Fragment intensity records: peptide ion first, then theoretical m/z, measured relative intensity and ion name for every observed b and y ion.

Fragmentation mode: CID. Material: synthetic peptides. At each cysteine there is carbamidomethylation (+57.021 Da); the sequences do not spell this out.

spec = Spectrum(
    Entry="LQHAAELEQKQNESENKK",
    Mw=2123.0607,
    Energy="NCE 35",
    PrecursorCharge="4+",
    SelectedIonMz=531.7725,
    mass_to_charge=np.array([195.1290,242.1499,245.4608,261.1452,275.2078,283.4751,303.1663,325.6665,326.1613,368.8596,379.2088,382.2085,383.5401,389.2507,411.5458,424.7090,426.2263,446.7298,450.2459,454.5600,464.2406,492.2547,507.2548,510.7591,518.2933,521.2831,535.2689,552.7858,558.9479,582.6270,605.3253,616.8151,617.2940,628.3133,638.8359,650.3256,670.9995,681.3364,695.8573,734.3679,737.8784,760.3786,763.4097,802.3997,803.8947,837.9183,848.4108,873.4368,892.4523,925.4374,941.9663,976.4694,1020.5109,1104.5643,1148.6058]),
    height=np.array([1,5,1,1,1,1,6,3,3,1,4,3,1,3,2,1,1,4,3,2,2,21,6,4,10,3,1,4,3,14,9,8,7,100,1,12,3,13,7,2,7,8,4,2,1,3,1,2,2,1,1,1,1,1,1]),
    label=["y3^2+","b2","y6^3+","b5^2+","y2","y7^3+","y5^2+","b6^2+","y8^3+","y9^3+","b3","b7^2+","b10^3+","y3","y10^3+","y7^2+","b11^3+","b8^2+","b4","y11^3+","b12^3+","y12^3+","b13^3+","b9^2+","y4","b5","y13^3+","y9^2+","y14^3+","y15^3+","y5","y10^2+","b16^3+","y16^3+","b11^2+","b6","y17^3+","y11^2+","b12^2+","y6","y12^2+","b13^2+","b7","y13^2+","b14^2+","y14^2+","y7","y15^2+","b8","b16^2+","y16^2+","y8","b9","y9","b10"]
)

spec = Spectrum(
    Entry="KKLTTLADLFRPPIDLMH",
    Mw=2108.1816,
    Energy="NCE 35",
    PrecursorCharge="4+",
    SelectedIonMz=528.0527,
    mass_to_charge=np.array([156.0768,157.7812,229.1584,236.1681,252.8374,257.1972,258.1178,287.1172,291.1798,343.2340,363.1862,370.2813,377.8972,378.7525,400.2013,413.5620,429.9310,436.2660,451.9043,462.2819,471.3289,475.5833,489.7631,492.8080,494.6328,513.2780,515.2283,532.3275,546.9606,563.2973,566.3422,570.6698,572.3766,580.6431,608.3645,619.8394,628.3123,644.3928,677.3528,685.4607,712.8714,725.3651,741.4456,756.4978,769.4134,822.4178,855.5011,870.4611,871.5247,912.0431,978.5189,984.6088,1238.6714,1384.8311]),
    height=np.array([9,1,4,1,2,2,2,3,1,15,3,10,1,13,6,14,3,19,5,21,15,11,15,27,5,24,15,2,2,92,4,4,9,2,6,58,5,7,100,15,72,7,3,7,5,4,6,2,5,4,1,1,1,1]),
    label=["y1","b4^3+","b6^3+","b4^2+","b7^3+","b2","y4^2+","y2","b8^3+","b6^2+","y6^2+","b3","b10^3+","b7^2+","y3","y10^3+","b11^3+","b8^2+","y11^3+","b12^3+","b4","y12^3+","y8^2+","b9^2+","b13^3+","y13^3+","y4","b14^3+","y14^3+","y9^2+","b10^2+","b15^3+","b5","y15^3+","b16^3+","y10^2+","y5","b11^2+","y11^2+","b6","y12^2+","y6","b13^2+","b7","y13^2+","y7","b15^2+","y15^2+","b8","b16^2+","y8","b9","y10","b12"]
)

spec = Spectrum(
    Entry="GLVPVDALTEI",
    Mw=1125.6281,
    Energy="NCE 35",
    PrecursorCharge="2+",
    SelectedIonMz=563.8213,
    mass_to_charge=np.array([171.1128,261.1445,270.1812,362.1922,367.2340,466.3024,475.2762,546.3134,581.3293,652.3665,661.3403,760.4087,765.4505,857.4615,866.4982,956.5299,995.5408,1069.6140]),
    height=np.array([2,3,24,16,1,25,11,45,11,10,28,1,26,100,12,1,16,1]),
    label=["b2","y2","b3","y3","b4","b5","y4","y5","b6","b7","y6","y7","b8","y8","b9","y9","b10","y10"]
)

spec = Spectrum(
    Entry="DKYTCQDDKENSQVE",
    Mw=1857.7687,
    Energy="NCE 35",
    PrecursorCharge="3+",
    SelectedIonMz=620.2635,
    mass_to_charge=np.array([244.1292,247.1288,334.6391,375.1874,407.1925,456.1818,462.2195,474.7171,508.2402,513.6953,532.2305,576.2624,577.7428,596.2598,642.2640,668.2708,699.2855,705.3050,726.7990,742.8016,796.3294,806.8308,856.3651,911.3564,948.4269,1026.3833,1063.4539,1191.5125]),
    height=np.array([1,6,1,1,1,1,1,1,1,1,4,1,1,1,1,1,3,1,1,2,1,55,100,1,1,1,1,1]),
    label=["b2","y2","b5^2+","y3","b3","b7^2+","y4","y8^2+","b4","b8^2+","y9^2+","y5","b9^2+","y10^2+","b10^2+","b5","b11^2+","y6","y12^2+","b12^2+","b6","b13^2+","b14^2+","b7","y8","b8","y9","y10"]
)

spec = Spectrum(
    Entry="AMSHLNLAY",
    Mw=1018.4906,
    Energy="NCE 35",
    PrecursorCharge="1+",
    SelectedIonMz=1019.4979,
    mass_to_charge=np.array([366.2024,427.1758,480.2453,540.2599,593.3293,654.3028,730.3882,767.3868,817.4203,838.4240,948.4608]),
    height=np.array([1,4,1,16,1,18,7,67,8,100,1]),
    label=["y3","b4","y4","b5","y5","b6","y6","b7","y7","b8","y8"]
)

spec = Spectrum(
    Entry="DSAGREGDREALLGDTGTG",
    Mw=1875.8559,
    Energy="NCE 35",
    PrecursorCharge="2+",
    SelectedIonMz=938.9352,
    mass_to_charge=np.array([274.1034,331.1248,335.1561,450.1831,472.7127,487.2259,507.2045,537.2339,545.2804,572.7525,616.2686,620.2886,629.2946,673.2900,685.8366,714.3473,733.3727,771.8608,788.3170,802.3871,804.4098,822.3846,837.9057,850.8953,881.4218,901.4192,933.4524,944.4180,1073.4607,1089.5535,1144.4978,1204.5804,1257.5818,1261.6019,1370.6659,1390.6445,1427.6874,1542.7142,1546.7456,1603.7671,1674.8042]),
    height=np.array([1,1,1,1,1,2,1,1,1,2,4,2,4,15,3,35,1,100,46,2,2,2,3,3,75,4,1,2,2,47,1,1,1,6,1,2,1,1,1,1,1]),
    label=["b3","b4","y4","y5","b9^2+","b5","y6","b10^2+","y11^2+","b11^2+","b6","y7","b12^2+","b7","b13^2+","b14^2+","y8","b15^2+","b8","y16^2+","y9","b16^2+","y17^2+","b17^2+","y18^2+","b18^2+","y10","b9","b10","y11","b11","y12","b12","y13","b13","y14","b14","b15","y15","y16","y17"]
)

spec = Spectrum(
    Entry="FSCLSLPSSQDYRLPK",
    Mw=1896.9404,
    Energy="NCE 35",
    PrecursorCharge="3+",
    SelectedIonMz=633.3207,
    mass_to_charge=np.array([235.1077,244.1656,257.1790,338.7107,357.2496,395.1384,396.2242,460.2534,503.7694,508.2224,595.8118,652.3539,676.4141,695.8699,708.3385,752.4119,771.3563,791.4410,805.3913,832.4272,875.9432,876.4247,892.4233,919.4996,1093.5636,1190.6165,1222.5409,1385.6042]),
    height=np.array([5,1,1,2,1,6,2,1,1,5,29,16,2,88,2,57,1,1,1,100,23,23,1,1,1,1,1,1]),
    label=["b2","y2","y4^2+","y5^2+","y3","b3","y6^2+","y7^2+","y8^2+","b4","y10^2+","y11^2+","y5","y12^2+","b6","y13^2+","b13^2+","y6","b7","y14^2+","y15^2+","b15^2+","b8","y7","y9","y10","b11","b12"]
)

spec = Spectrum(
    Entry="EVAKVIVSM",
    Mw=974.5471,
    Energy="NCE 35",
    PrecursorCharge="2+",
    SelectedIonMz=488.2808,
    mass_to_charge=np.array([150.0583,229.1183,237.0903,264.1630,300.1554,336.1588,370.2393,374.2253,428.2504,449.2428,527.3188,548.3112,640.4028,676.4062,739.4713,747.4433,826.5033,846.5117]),
    height=np.array([22,28,100,1,3,47,4,7,11,18,3,21,11,9,23,15,15,1]),
    label=["y1","b2","y2","b5^2+","b3","y3","b7^2+","y7^2+","b4","y4","b5","y5","b6","y6","b7","y7","b8","y8"]
)

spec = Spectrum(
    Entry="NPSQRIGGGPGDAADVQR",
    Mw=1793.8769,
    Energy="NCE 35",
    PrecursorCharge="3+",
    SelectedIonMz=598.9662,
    mass_to_charge=np.array([175.1190,212.1030,259.1401,292.1510,294.6586,299.1350,303.1775,330.1772,348.6930,377.2037,387.6907,402.2459,405.7145,416.2014,427.1936,434.2252,464.7278,482.7516,493.2385,511.2623,517.2729,521.7493,550.2599,568.7758,583.2947,588.3100,604.2944,606.8020,639.8129,659.3471,684.8525,696.3787,697.3264,746.8606,748.8818,753.4002,774.3741,792.3979,810.4217,810.8899,831.3955,840.9243,867.4431,928.4483,964.4959,985.4697,1021.5174,1042.4912,1099.5127,1136.5443,1207.5814,1212.5967,1278.6185]),
    height=np.array([1,9,1,2,2,4,8,2,3,2,3,32,1,1,1,7,52,2,17,9,38,15,29,33,11,70,2,5,6,57,22,14,17,5,100,11,22,87,8,8,14,6,16,6,1,2,1,3,3,1,1,1,1]),
    label=["y1","b2","y4^2+","b5^2+","y5^2+","b3","y2","y6^2+","b6^2+","b7^2+","y7^2+","y3","b8^2+","y8^2+","b4","b9^2+","y9^2+","b10^2+","y10^2+","b11^2+","y4","y11^2+","y12^2+","b12^2+","b5","y5","b13^2+","y13^2+","b14^2+","y6","y14^2+","b6","b15^2+","b16^2+","y15^2+","b7","y7","y16^2+","b8","b17^2+","y8","y17^2+","b9","y9","b10","y10","b11","y11","y12","b12","b13","y13","b14"]
)

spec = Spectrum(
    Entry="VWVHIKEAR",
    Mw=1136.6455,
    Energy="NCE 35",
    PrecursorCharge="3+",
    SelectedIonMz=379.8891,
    mass_to_charge=np.array([175.1190,188.1030,246.1561,252.1505,261.6448,286.1550,308.6925,318.1868,375.1987,377.2219,385.2234,426.7561,446.7556,482.2742,503.2936,519.7958,522.2823,616.3777,635.3664,753.4366,763.4614,852.5050]),
    height=np.array([1,1,5,1,1,12,3,1,1,1,1,100,1,1,3,43,1,3,1,1,1,1]),
    label=["y1","y3^2+","y2","y4^2+","b4^2+","b2","y5^2+","b5^2+","y3","y6^2+","b3","y7^2+","b7^2+","b8^2+","y4","y8^2+","b4","y5","b5","y6","b6","y7"]
)

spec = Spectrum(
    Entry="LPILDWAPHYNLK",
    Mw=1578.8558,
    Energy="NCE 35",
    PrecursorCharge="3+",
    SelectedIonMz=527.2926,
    mass_to_charge=np.array([211.1441,260.1969,269.1552,324.2282,337.6847,374.2398,386.2110,421.7296,437.3122,514.7692,537.3031,552.3392,572.2827,628.8248,660.8404,674.3621,685.3668,717.3824,733.8932,738.4185,771.4148,809.4556,842.4519,906.5084,1028.5312,1143.5582,1256.6422,1320.6736]),
    height=np.array([11,1,1,8,1,2,23,4,4,59,4,21,29,62,5,5,100,5,74,4,22,5,4,1,2,2,1,1]),
    label=["b2","y2","y4^2+","b3","y5^2+","y3","y6^2+","y7^2+","b4","y8^2+","y4","b5","y9^2+","y10^2+","b11^2+","y5","y11^2+","b12^2+","y12^2+","b6","y6","b7","y7","b8","y8","y9","y10","b11"]
)

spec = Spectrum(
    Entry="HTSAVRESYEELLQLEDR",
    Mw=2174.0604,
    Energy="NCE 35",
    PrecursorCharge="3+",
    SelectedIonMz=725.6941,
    mass_to_charge=np.array([239.1139,290.1459,326.6799,387.2112,391.2012,397.1830,419.1885,434.7172,443.7533,496.2514,508.2746,516.2489,532.2725,572.7958,580.7702,645.2914,652.3525,654.3275,660.3311,697.8436,701.8335,758.3755,762.3648,773.4152,781.3951,822.4048,840.4154,868.4272,878.9468,886.4993,889.9496,968.9842,1000.9816,1015.5419,1019.5080,1031.4905,1144.5845,1160.5331,1289.5757,1307.6478,1394.6798,1402.6598,1515.7438,1523.7224,1643.8024]),
    height=np.array([5,10,1,2,1,1,6,2,1,1,2,4,16,3,7,23,4,5,26,9,39,19,2,20,1,22,4,2,7,13,8,100,13,11,72,2,2,1,2,1,1,1,1,1,1]),
    label=["b2","y2","b6^2+","y6^2+","b7^2+","b4","y3","b8^2+","y7^2+","b5","y8^2+","b9^2+","y4","y9^2+","b10^2+","b11^2+","b6","y10^2+","y5","y11^2+","b12^2+","b13^2+","y12^2+","y6","b7","b14^2+","y13^2+","b8","b15^2+","y7","y14^2+","y16^2+","b17^2+","y8","y17^2+","b9","y9","b10","b11","y10","y11","b12","b13","y12","b14"]
)